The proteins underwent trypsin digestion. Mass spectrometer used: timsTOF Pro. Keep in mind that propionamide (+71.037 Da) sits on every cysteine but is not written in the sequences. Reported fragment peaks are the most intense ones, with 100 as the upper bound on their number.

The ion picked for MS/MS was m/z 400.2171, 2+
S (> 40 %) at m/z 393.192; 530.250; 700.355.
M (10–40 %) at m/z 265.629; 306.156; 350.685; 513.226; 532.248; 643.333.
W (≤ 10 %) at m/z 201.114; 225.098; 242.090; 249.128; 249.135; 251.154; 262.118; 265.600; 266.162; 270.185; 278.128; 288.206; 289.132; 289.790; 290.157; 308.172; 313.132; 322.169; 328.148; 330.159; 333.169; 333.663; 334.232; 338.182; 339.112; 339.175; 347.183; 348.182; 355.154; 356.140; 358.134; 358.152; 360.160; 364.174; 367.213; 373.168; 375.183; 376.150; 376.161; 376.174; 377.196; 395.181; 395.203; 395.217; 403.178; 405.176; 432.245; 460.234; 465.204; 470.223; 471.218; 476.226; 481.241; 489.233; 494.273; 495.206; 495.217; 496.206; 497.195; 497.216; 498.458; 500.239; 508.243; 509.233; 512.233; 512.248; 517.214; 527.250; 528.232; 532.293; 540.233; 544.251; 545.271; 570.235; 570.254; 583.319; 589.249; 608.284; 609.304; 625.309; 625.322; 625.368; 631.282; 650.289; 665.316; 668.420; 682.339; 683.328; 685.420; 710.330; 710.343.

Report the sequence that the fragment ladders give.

Precursor m/z 400.2171, charge 2+, neutral mass 798.420 Da.

With water plus a proton (19.018) as the starting point, the y ladder from the C-terminus reads:
y2 306.156: +287.138 = a gap (could be C(+71.04) + L/I, or M + R, or T + W, in either order)
y3 393.192: +87.036 = S
y4 530.250: +137.058 = H
y5 643.333: +113.083 = L/I
y6 700.355: +57.022 = G
MH+ exceeds the last y ion by 99.07, corresponding to V

b ladder, starting at 1.007 for a proton, read from the N-terminus:
b ion 270.185: +269.178 = a gap (could be L/I + R, in either order)
b ion 494.273: +224.088 = a gap (could be H + S, in either order)
b ion 625.309: +131.036 = M
Last b ion to MH+ minus water: 156.11 = R

For the matched peptide, VGLHSMR, the calculated mass is 798.417 Da. Note that the steps do not separate L from I.

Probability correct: 99%
What each peak is: 306.156: y2, 393.192: y3, 530.250: y4, 265.629: y4^2, 643.333: y5, 322.169: y5^2, 700.355: y6, 350.685: y6^2, 270.185: b3, 494.273: b5, 625.309: b6, 289.132: y2-17, 375.183: y3-18, 376.161: y3-17, 512.233: y4-18, 513.226: y4-17, 625.322: y5-18, 682.339: y6-18, 683.328: y6-17, 225.098: int(HS), 308.172: int(GLH), 338.182: int(LHS), 356.140: int(HSM), 395.203: int(GLHS)